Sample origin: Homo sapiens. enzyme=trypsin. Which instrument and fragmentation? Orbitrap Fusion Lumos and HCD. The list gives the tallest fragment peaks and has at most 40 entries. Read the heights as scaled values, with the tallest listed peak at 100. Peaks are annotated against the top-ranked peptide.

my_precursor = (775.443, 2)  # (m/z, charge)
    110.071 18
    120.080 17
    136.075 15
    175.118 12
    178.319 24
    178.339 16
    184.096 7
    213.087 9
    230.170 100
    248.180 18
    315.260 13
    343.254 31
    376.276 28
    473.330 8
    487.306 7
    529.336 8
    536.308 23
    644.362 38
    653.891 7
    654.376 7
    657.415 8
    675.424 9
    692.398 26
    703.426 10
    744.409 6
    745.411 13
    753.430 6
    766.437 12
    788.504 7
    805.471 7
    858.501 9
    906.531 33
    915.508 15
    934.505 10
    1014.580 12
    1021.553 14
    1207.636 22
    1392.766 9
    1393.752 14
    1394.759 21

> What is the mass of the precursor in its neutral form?
1548.871 Da, obtained as 2 × (m/z − 1.00728).

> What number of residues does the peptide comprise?
9 residues in total.

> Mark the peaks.
376.28 -> y1, 536.31 -> y2, 692.40 -> y4, 805.47 -> y5, 906.53 -> y6, 1021.55 -> y7, 1207.64 -> y8, 343.25 -> b1, 529.34 -> b2, 644.36 -> b3, 745.41 -> b4, 858.50 -> b5, 915.51 -> b6, 1014.58 -> b7, 315.26 -> a1, 766.44 -> p-H2O^2+, 230.17 -> intact tag

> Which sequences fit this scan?
[+229.1629]-LWN[+0.9840]TLGVC[+57.0215]K[+229.1629] (prob. 99%)